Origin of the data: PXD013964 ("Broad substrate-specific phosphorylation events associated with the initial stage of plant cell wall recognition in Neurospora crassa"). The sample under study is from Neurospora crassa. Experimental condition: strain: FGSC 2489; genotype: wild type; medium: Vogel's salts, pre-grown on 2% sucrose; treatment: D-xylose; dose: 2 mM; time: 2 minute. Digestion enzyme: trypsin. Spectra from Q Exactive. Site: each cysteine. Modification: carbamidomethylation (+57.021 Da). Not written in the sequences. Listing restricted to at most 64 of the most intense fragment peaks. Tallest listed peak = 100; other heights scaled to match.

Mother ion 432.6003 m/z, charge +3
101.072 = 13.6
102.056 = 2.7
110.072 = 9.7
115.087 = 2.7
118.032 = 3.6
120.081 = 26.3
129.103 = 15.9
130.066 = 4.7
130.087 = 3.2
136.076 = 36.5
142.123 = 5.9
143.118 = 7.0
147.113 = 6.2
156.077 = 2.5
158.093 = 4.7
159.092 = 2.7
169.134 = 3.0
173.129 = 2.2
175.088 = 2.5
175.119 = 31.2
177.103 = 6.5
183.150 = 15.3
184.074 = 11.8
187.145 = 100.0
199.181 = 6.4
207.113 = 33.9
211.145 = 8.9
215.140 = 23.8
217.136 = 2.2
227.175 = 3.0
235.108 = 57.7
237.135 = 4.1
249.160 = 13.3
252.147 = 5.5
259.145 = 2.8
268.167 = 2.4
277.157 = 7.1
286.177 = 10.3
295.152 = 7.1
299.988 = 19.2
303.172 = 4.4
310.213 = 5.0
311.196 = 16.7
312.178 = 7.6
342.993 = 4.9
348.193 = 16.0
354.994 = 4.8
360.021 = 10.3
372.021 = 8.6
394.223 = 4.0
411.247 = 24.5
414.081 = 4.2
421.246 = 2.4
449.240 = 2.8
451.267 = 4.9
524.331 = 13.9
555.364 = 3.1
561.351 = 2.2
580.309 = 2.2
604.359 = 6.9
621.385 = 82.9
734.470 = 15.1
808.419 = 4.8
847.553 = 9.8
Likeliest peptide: TLAYLLPIVHR
Confidence in the match: 99%
Not ruled out: none in contention
Theoretical neutral mass: 1294.7761 Da | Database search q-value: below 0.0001 | Protein: ATP-dependent RNA helicase dbp-7 (dbp-7, Q7S873) | Protein positions: 198-208 | Organism: Neurospora crassa | Measured neutral mass: 1294.779 Da | Order not shown by the fragments: T1-L2
Fragment assignments:
y(1) +R	175.119
y(2) +H	312.178
y(3) +V	411.247
y(4) +I	524.331
y(5) +P	621.385
y(5)(2+)	311.196
y(6) +L	734.470
y(7) +L	847.553
b(2) +TL	215.140
b(3) +A	286.177
b(4) +Y	449.240
y(1)-NH3	158.093
y(2)-NH3	295.152
y(3)-NH3	394.223
y(5)-NH3	604.359
b(3)-H2O	268.167
a(2)	187.145
a(4)	421.246
int. LP-CO	183.150
int. LL-CO	199.181
int. AY-CO	207.113
int. LP	211.145
int. LL	227.175
int. AY	235.108
int. VH	237.135
int. YL-CO	249.160
int. YL	277.157
int. PIV	310.213
int. LAY	348.193
immonium H	110.072
immonium Y	136.076